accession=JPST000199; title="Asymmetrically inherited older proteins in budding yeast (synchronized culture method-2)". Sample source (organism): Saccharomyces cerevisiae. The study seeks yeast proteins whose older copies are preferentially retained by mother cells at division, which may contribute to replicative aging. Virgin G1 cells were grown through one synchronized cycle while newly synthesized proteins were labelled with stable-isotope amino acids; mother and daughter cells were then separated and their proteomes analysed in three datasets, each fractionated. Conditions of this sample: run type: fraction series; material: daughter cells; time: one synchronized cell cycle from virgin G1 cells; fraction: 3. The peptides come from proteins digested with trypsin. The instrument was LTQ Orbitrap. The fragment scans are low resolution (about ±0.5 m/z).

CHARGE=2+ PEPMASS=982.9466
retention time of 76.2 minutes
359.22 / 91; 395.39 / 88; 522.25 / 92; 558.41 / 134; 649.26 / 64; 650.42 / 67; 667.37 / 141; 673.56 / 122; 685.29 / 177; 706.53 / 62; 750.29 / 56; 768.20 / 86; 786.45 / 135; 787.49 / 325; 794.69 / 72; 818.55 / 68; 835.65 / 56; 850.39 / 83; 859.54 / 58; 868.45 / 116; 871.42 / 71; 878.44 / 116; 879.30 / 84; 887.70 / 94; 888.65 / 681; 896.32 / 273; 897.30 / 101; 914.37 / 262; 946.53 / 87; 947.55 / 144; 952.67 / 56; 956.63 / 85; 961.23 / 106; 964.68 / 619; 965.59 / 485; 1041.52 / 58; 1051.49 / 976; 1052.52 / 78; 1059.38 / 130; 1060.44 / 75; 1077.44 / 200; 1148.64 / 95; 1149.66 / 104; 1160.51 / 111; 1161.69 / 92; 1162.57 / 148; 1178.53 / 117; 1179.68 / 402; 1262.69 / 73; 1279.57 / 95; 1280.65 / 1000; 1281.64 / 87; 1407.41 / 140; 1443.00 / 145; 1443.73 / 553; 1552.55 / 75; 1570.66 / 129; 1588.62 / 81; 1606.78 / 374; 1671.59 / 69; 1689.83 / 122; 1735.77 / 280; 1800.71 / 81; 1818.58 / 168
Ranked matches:
#1 TQEYYTQYTNDYLEK[Label:13C(6)]	99%
Chemical formula: C82[13C]6H123N19O32; Theoretical neutral mass: 1963.8783 Da; Backbone bonds with an ion: 11 of 14; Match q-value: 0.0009; From protein: Cell division control protein 53 (CDC53, Q12018); Residues: 232-246; Precursor neutral mass: 1963.879 Da; Residues whose order the peaks leave open: T1-Q2, L13-K15
Identified fragments: 395.39: y3, 558.41: y4, 673.56: y5, 787.49: y6, 888.65: y7, 1051.49: y8, 1179.68: y9, 1280.65: y10, 1443.73: y11, 1606.78: y12, 1735.77: y13, 868.45: y13++, 359.22: b3, 522.25: b4, 685.29: b5, 786.45: b6, 914.37: b7, 1077.44: b8, 1178.53: b9, 1407.41: b11, 1570.66: b12, 871.42: y7-NH3, 1162.57: y9-NH3, 1262.69: y10-H2O, 859.54: y13-H2O++, 667.37: b5-H2O, 768.20: b6-H2O, 896.32: b7-H2O, 1059.38: b8-H2O, 1160.51: b9-H2O, 1552.55: b12-H2O, 897.30: b7-H2O isotope, 1052.52: y8 isotope, 1161.69: b9-H2O isotope, 1281.64: y10 isotope